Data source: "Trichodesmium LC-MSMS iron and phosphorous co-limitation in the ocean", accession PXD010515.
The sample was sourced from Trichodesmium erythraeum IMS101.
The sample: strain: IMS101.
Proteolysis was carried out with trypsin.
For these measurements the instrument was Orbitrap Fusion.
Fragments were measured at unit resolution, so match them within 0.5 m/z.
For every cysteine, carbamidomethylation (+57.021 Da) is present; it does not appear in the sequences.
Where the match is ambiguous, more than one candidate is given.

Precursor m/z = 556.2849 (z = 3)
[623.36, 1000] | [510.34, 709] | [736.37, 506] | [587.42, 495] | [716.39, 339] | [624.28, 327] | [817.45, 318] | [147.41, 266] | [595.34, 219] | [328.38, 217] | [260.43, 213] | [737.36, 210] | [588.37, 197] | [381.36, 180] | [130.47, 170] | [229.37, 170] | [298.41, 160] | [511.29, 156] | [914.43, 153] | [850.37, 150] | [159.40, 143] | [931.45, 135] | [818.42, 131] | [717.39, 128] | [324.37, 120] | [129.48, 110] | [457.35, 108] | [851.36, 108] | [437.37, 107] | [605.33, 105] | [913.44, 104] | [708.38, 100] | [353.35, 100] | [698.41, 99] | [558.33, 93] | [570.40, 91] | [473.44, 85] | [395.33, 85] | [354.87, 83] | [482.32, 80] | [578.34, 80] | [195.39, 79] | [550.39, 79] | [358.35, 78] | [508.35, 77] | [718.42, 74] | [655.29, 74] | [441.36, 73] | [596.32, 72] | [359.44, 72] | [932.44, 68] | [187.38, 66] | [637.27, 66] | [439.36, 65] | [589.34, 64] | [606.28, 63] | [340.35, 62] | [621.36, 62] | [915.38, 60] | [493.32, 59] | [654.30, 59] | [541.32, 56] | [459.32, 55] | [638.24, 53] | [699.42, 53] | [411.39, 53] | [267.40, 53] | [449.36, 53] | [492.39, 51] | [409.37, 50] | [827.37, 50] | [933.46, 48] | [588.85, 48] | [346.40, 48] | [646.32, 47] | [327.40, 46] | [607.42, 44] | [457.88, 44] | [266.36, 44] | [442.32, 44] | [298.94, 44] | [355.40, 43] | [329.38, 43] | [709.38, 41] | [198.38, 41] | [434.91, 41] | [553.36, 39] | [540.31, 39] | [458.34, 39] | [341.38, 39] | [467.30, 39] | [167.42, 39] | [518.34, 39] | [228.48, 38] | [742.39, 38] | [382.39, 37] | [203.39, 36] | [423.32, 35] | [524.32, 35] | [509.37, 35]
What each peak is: 147.41 [y1]; 260.43 [y2]; 381.36 [b4]; 382.39 [b4 13C]; 473.44 [y4]; 510.34 [b5]; 511.29 [b5 13C]; 570.40 [y5-17 or y10-18^2+]; 587.42 [y5]; 588.37 [y5 13C]; 595.34 [a6]; 605.33 [b6-18]; 623.36 [b6]; 624.28 [b6 13C]; 698.41 [y6-18]; 716.39 [y6]; 717.39 [y6 13C]; 736.37 [b7]; 737.36 [b7 13C]; 817.45 [y7]; 818.42 [y7 13C]; 850.37 [b8]; 931.45 [y8]; 932.44 [y8 13C]
Peptide: DAGHELLNTENNVIK, probability 0.99
Mods: none
Calculated mass: 1665.8322 Da
Error: +0.4 ppm
Explained intensity: 54%
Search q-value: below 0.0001
Protein: Uncharacterized protein (Tery_4957, Q10V53)
Measured neutral mass: 1665.833 Da